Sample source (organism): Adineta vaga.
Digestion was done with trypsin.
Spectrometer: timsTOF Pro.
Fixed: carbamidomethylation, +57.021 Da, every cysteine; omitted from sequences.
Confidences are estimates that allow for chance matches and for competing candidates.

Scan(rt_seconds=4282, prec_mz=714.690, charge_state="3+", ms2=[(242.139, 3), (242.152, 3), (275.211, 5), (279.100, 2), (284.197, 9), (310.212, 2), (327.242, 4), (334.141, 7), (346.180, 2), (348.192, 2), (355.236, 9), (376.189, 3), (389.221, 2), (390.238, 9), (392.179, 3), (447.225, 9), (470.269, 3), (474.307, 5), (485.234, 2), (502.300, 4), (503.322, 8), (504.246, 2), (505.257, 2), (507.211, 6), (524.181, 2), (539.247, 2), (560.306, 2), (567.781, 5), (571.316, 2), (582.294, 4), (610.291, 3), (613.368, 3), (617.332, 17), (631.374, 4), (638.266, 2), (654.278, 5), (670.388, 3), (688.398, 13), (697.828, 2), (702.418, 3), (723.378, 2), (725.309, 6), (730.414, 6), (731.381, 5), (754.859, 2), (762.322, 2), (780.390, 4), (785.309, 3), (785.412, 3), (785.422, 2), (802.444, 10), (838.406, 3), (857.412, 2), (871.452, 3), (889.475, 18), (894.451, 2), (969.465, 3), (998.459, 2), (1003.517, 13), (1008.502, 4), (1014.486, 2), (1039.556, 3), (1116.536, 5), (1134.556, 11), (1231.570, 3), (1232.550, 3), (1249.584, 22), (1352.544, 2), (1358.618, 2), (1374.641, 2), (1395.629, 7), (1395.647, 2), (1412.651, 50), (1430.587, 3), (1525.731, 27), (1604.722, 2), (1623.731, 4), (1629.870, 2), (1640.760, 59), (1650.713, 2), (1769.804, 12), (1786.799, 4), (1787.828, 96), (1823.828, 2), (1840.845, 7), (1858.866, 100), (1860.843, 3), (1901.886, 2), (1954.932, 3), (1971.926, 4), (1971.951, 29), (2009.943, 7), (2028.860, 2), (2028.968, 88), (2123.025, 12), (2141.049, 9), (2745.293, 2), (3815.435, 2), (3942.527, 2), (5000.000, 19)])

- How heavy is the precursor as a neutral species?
  With 1.00728 as the proton mass, (m/z − 1.00728) × 3 = 2141.048 Da.

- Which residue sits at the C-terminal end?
  K, lysine.

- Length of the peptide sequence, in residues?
  Number of residues: 19.

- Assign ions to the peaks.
  275.211 (y2 +KK) | 390.238 (y3 +D) | 503.322 (y4 +I) | 631.374 (y5 +Q) | 688.398 (y6 +G) | 802.444 (y7 +N) | 889.475 (y8 +S) | 1003.517 (y9 +N) | 1134.556 (y10 +M) | 567.781 (y10 2+) | 1249.584 (y11 +D) | 1412.651 (y12 +Y) | 1525.731 (y13 +I) | 1640.760 (y14 +D) | 1787.828 (y15 +F) | 1858.866 (y16 +A) | 1971.951 (y17 +L) | 2028.968 (y18 +G) | 284.197 (b3 +LGL) | 355.236 (b4 +A) | 502.300 (b5 +F) | 617.332 (b6 +D) | 730.414 (b7 +I) | 1008.502 (b9 +YD) | 613.368 (y5-H2O) | 670.388 (y6-H2O) | 785.412 (y7-NH3) | 1116.536 (y10-H2O) | 1231.570 (y11-H2O) | 1232.550 (y11-NH3) | 1395.629 (y12-NH3) | 697.828 (y12-H2O 2+) | 754.859 (y13-NH3 2+) | 1623.731 (y14-NH3) | 1769.804 (y15-H2O) | 1840.845 (y16-H2O) | 1954.932 (y17-NH3) | 327.242 (a4) | 474.307 (a5) | 702.418 (a7) | 242.152 (int QI) | 334.141 (int AFD) | 376.189 (int FDI) | 389.221 (int GLAF) | 392.179 (int DIY) | 447.225 (int LAFD) | 507.211 (int DIYD) | 524.181 (int YDMN) | 539.247 (int FDIY)

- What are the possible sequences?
  LGLAFDIYDMNSNGQIDKK, probability 0.99

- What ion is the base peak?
  The peak at m/z 1858.866 is assigned to y16, which represents the last 16 residues (AFDIYDMNSNGQIDKK), charge 1+.

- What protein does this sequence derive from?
  EF-hand domain-containing protein (EDS130_LOCUS6773, A0A813VK64, Adineta ricciae), residues 106 to 124; it is shared, with other genes numbering 2.

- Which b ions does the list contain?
  b3, b4, b5, b6, b7 and b9.

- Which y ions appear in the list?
  y2, y3, y4, y5, y6, y7, y8, y9, y10, y11, y12, y13, y14, y15, y16, y17 and y18.